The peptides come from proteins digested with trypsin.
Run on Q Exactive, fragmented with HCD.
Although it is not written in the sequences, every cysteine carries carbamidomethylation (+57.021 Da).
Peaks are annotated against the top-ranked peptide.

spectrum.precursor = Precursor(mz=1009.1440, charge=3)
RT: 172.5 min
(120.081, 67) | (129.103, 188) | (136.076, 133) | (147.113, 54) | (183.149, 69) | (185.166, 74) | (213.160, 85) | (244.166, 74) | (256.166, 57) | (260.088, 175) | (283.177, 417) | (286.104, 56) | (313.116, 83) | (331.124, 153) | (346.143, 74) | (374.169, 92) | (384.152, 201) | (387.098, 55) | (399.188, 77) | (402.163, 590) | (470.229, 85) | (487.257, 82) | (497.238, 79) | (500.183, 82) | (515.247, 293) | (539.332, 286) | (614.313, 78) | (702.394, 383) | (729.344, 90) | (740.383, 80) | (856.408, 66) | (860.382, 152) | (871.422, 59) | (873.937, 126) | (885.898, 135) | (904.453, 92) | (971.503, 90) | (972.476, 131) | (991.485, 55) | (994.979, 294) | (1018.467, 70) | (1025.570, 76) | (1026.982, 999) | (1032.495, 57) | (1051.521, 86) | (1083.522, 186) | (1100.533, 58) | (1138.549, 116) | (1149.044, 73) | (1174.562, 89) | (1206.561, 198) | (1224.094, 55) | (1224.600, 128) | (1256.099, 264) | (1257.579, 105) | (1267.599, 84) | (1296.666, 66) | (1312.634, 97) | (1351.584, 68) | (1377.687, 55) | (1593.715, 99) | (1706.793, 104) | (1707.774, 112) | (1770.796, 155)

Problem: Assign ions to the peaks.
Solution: y5 539.33; y6 +Y 702.39; y8 +SD 904.45; y9 +F 1051.52; y10 +S 1138.55; y11 +E 1267.60; y15 1770.80; y15(2+) 885.90; y18(2+) +PGK 1026.98; y19(2+) +I 1083.52; y20(2+) +M 1149.04; y21(2+) +D 1206.56; y22(2+) +V 1256.10; y23(2+) +I 1312.63; b3 +SGD 260.09; b4 +A 331.12; b5 +A 402.16; b6 +I 515.25; b7 +V 614.31; b8 +D 729.34; b9 +M 860.38; y15-64 1706.79; y18-64(2+) 994.98; y18-17(2+) 1018.47; y21-64(2+) 1174.56; y22-64(2+) 1224.09; b4-18 313.12; b5-18 384.15; b6-18 497.24; a5 374.17; internal IV-28 185.17; internal IV 213.16; internal AAI 256.17; internal PGK 283.18; internal VDM 346.14; immonium F 120.08; immonium Y 136.08; y22-64(2+) 13C 1224.60

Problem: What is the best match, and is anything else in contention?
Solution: SGDAAIVDMIPGKPM(ox)CVESFSDYPPLGR
Match probability: 99%
Other contenders: none found

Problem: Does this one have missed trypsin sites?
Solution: There are none.

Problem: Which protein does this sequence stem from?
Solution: Elongation factor 1-alpha 1 (EEF1A, Q90835, Gallus gallus), residues 396 to 423; the same sequence is also encoded elsewhere (other genes: 2).